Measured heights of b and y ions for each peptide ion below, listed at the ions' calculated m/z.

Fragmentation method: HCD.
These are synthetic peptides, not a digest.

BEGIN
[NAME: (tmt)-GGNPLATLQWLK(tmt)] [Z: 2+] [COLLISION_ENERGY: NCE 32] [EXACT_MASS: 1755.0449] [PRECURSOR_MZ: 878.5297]
287.192=11.00 [b1]
344.213=13.00 [b2]
376.276=91.02 [y1]
458.256=100.00 [b3]
489.360=50.00 [y2]
555.309=14.00 [b4]
649.905=7.00 [y9(2+)]
668.393=50.00 [b5]
675.439=56.01 [y3]
739.430=56.98 [b6]
803.498=43.99 [y4]
840.478=42.99 [b7]
916.582=31.01 [y5]
953.562=34.01 [b8]
1017.629=48.00 [y6]
1081.620=54.98 [b9]
1088.667=41.99 [y7]
1201.751=7.00 [y8]
1267.700=26.00 [b10]
1298.803=52.98 [y9]
1380.784=25.00 [b11]
1412.846=4.00 [y10]
1469.868=4.00 [y11]
END

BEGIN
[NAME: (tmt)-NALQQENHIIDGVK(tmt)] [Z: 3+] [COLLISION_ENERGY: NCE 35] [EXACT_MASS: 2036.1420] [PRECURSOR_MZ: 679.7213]
344.213=4.00 [b1]
376.276=43.99 [y1]
415.250=10.00 [b2]
475.344=10.00 [y2]
505.813=7.00 [y7(2+)]
528.334=18.99 [b3]
532.366=62.01 [y3]
562.835=4.00 [y8(2+)]
582.802=85.99 [b8(2+)]
639.344=26.00 [b9(2+)]
647.393=47.00 [y4]
656.393=21.00 [b4]
695.886=11.00 [b10(2+)]
753.399=10.00 [b11(2+)]
760.477=100.00 [y5]
781.910=4.00 [b12(2+)]
784.451=13.00 [b5]
873.561=29.00 [y6]
913.494=20.00 [b6]
1027.537=40.99 [b7]
1164.596=2.00 [b8]
END

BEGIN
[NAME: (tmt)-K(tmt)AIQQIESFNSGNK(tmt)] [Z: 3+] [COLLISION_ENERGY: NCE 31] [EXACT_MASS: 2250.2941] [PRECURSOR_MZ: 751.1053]
294.218=7.00 [b1(2+)]
329.736=20.00 [b2(2+)]
376.276=16.00 [y1]
386.278=26.00 [b3(2+)]
450.308=54.00 [b4(2+)]
490.319=10.00 [y2]
514.337=100.00 [b5(2+)]
547.340=23.00 [y3]
570.879=27.00 [b6(2+)]
587.428=11.00 [b1]
634.372=26.00 [y4]
635.400=40.99 [b7(2+)]
658.465=11.00 [b2]
678.916=18.01 [b8(2+)]
748.415=21.00 [y5]
752.450=1.00 [b9(2+)]
END

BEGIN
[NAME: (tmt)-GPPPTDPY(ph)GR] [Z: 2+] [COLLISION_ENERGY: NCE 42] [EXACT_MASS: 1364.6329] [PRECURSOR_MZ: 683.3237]
175.119=13.00 [y1]
232.140=5.00 [y2]
287.192=33.01 [b1]
384.244=15.00 [b2]
443.179=1.00 [y7(2+)]
475.170=1.00 [y3]
481.297=1.00 [b3]
491.705=4.00 [y8(2+)]
572.223=100.00 [y4]
679.398=2.00 [b5]
687.250=1.00 [y5]
788.297=1.00 [y6]
794.425=24.00 [b6]
885.350=5.00 [y7]
982.403=3.00 [y8]
1079.456=2.00 [y9]
END

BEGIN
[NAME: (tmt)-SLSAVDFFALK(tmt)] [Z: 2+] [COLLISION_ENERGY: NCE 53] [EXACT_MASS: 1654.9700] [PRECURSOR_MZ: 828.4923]
317.202=100.00 [b1]
376.276=26.00 [y1]
430.286=47.00 [b2]
517.318=66.99 [b3]
570.337=8.00 [y8(2+)]
588.355=34.01 [b4]
687.424=7.00 [b5]
707.465=2.00 [y4]
802.451=38.99 [b6]
949.519=3.00 [b7]
END

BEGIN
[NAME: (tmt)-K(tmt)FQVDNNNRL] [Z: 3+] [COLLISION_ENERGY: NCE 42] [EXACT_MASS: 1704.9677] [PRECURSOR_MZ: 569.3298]
132.102=8.00 [y1]
288.203=7.00 [y2]
294.218=26.00 [b1(2+)]
367.752=17.00 [b2(2+)]
402.246=4.00 [y3]
431.781=62.01 [b3(2+)]
481.315=18.99 [b4(2+)]
516.289=11.00 [y4]
538.829=100.00 [b5(2+)]
587.428=4.00 [b1]
595.850=37.01 [b6(2+)]
630.332=73.00 [y5]
652.872=20.00 [b7(2+)]
709.893=22.00 [b8(2+)]
745.359=16.00 [y6]
844.427=13.00 [y7]
972.486=7.00 [y8]
1119.554=18.01 [y9]
END

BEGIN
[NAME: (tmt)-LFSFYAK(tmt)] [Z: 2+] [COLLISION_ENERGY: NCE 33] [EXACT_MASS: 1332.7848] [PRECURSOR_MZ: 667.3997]
343.254=100.00 [b1]
376.276=39.99 [y1]
447.313=34.01 [y2]
490.323=36.01 [b2]
577.355=21.00 [b3]
610.376=26.00 [y3]
724.423=13.00 [b4]
757.445=11.00 [y4]
844.477=18.99 [y5]
887.486=9.00 [b5]
958.524=6.00 [b6]
991.545=26.00 [y6]
END

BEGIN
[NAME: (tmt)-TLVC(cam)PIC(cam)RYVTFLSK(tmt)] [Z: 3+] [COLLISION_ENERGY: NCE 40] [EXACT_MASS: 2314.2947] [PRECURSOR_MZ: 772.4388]
331.218=66.65 [b1]
376.276=75.00 [y1]
444.302=75.00 [b2]
463.308=83.35 [y2]
543.370=91.65 [b3]
576.392=50.00 [y3]
615.338=25.00 [b8(2+)]
703.401=100.00 [b4]
723.460=41.67 [y4]
746.404=8.33 [b10(2+)]
796.928=16.66 [b11(2+)]
806.958=25.00 [y11(2+)]
824.508=58.35 [y5]
870.462=16.66 [b12(2+)]
886.973=25.00 [y12(2+)]
913.538=41.67 [b6]
923.576=25.00 [y6]
936.507=25.00 [y13(2+)]
993.049=16.66 [y14(2+)]
1073.568=8.33 [b7]
1086.640=25.00 [y7]
END